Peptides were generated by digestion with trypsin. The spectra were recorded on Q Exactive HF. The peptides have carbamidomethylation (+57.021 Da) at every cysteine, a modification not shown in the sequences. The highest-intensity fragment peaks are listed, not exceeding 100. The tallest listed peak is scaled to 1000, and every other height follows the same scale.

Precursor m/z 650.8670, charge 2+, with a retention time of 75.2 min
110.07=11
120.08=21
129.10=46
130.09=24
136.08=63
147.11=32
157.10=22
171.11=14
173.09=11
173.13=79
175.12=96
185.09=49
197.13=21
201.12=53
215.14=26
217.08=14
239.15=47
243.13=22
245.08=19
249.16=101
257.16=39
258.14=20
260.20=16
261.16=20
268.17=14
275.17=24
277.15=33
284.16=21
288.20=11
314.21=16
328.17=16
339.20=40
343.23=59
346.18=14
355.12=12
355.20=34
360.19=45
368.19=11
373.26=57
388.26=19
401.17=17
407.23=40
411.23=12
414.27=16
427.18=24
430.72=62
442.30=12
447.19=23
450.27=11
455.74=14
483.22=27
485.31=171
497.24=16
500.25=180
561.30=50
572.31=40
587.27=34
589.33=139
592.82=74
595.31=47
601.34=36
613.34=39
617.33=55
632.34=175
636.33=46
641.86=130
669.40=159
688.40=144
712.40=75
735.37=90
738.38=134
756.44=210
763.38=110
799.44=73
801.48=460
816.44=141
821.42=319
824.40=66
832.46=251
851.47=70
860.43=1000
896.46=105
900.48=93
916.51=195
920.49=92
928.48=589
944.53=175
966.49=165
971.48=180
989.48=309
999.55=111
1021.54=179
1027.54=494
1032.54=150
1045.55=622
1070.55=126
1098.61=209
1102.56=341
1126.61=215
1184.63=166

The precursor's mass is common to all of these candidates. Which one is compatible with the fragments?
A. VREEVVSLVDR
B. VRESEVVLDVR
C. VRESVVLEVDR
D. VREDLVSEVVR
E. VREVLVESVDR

D, VREDLVSEVVR.

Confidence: 99%
Fragment ions: 175.12 y1; 239.15 b2-NH3; 257.16 y2-NH3; 368.19 b3-NH3; 373.26 y3; 455.74 b8-H2O(2+); 483.22 b4-NH3; 500.25 b4; 572.31 y5-NH3; 589.33 y5; 592.82 y10-NH3(2+); 595.31 b5-H2O; 601.34 y10(2+); 613.34 b5; 641.86 prec-H2O(2+); 688.40 y6; 712.40 b6; 799.44 b7; 801.48 y7; 900.48 a8; 916.51 y8; 928.48 b8; 999.55 a9; 1027.54 b9; 1045.55 y9; 1098.61 a10; 1126.61 b10; 1184.63 y10-NH3